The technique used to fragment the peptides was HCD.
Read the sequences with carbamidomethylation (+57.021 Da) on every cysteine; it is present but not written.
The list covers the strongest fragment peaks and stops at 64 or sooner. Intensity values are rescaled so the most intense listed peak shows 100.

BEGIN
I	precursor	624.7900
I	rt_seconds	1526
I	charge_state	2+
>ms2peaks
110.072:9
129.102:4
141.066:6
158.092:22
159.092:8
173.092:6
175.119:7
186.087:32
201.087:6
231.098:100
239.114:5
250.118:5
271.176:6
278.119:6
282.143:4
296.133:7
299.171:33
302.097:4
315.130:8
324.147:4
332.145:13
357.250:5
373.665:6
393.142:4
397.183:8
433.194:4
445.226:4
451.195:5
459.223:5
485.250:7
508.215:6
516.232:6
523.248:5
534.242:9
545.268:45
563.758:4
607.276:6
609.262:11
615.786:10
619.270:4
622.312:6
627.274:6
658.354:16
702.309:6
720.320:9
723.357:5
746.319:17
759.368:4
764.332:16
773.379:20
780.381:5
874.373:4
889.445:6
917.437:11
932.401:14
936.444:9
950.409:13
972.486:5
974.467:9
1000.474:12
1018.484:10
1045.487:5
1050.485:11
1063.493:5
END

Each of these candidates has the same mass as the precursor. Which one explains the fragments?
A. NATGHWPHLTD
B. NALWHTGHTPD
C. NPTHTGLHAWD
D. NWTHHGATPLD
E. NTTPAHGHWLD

Answer B: NALWHTGHTPD.

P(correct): 0.99
Identified fragments: y2 (231.10) | y3 (332.15) | y6 (627.27) | y7 (764.33) | y8 (950.41) | y9 (1063.49) | b2 (186.09) | b3 (299.17) | b4 (485.25) | b5 (622.31) | b6 (723.36) | b7 (780.38) | b8 (917.44) | b8++ (459.22) | b9 (1018.48) | y4-H2O (451.20) | y5-H2O (508.22) | y6-H2O (609.26) | y7-H2O (746.32) | y7-H2O++ (373.67) | y8-H2O (932.40) | y9-H2O (1045.49) | y9-H2O++ (523.25) | b3-NH3 (282.14) | b9-H2O (1000.47) | a2 (158.09) | a3 (271.18) | a8 (889.45) | prec-H2O++ (615.79) | internal HT (239.11) | internal HTG (296.13) | internal WH (324.15) | internal TGHT (397.18) | internal HTGH (433.19) | immonium H (110.07) | immonium W (159.09)